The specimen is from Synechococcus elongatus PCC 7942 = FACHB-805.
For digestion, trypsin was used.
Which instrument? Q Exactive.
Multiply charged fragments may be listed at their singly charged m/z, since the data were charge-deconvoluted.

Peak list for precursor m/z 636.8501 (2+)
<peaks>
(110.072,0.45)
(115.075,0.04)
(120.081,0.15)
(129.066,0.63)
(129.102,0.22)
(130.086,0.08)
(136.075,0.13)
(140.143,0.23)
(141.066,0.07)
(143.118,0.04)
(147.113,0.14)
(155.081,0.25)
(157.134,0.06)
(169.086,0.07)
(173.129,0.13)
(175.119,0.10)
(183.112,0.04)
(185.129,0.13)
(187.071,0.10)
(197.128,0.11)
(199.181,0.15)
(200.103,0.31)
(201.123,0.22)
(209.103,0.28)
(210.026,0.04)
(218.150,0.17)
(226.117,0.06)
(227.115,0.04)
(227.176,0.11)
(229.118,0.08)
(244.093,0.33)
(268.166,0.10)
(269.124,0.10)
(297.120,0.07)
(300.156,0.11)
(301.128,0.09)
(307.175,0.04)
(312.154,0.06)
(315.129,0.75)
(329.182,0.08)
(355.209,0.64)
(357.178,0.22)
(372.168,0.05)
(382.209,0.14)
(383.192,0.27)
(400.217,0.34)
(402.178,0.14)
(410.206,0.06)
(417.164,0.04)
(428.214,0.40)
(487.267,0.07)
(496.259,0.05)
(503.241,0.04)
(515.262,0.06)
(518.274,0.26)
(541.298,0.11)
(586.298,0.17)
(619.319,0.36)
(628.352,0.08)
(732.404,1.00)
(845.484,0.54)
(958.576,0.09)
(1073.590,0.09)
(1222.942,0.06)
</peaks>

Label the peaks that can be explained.
110.072 (Imm-H) | 129.066 (b2) | 129.102 (y1-H2O) | 130.086 (y1-NH3) | 136.075 (Imm-Y) | 147.113 (y1) | 187.071 (int(AD)) | 199.181 (int(LI-CO)) | 200.103 (b3) | 201.123 (y2-NH3) | 209.103 (int(HA)) | 218.150 (y2) | 227.176 (int(LI)) | 229.118 (int(DL)) | 244.093 (int(GAD)) | 297.120 (b4-H2O) | 300.156 (int(ADL)) | 301.128 (int(YH)) | 315.129 (b4) | 355.209 (y3) | 357.178 (int(GADL)) | 372.168 (int(YHA)) | 400.217 (a5) | 402.178 (int(TYH)) | 410.206 (b5-H2O) | 428.214 (b5) | 515.262 (int(LTYH)) | 518.274 (y4) | 541.298 (b6) | 619.319 (y5) | 732.404 (y6) | 845.484 (y7) | 958.576 (y8) | 1073.590 (y9)

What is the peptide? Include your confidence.
AGADLILTYHAK
Certainty: very strong, 99%

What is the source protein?
Delta-aminolevulinic acid dehydratase (hemB, P43087), residues 308 to 319.

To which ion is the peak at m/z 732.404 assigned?
What appears at m/z 732.404 is y6, namely the last 6 residues (LTYHAK), charge 1+.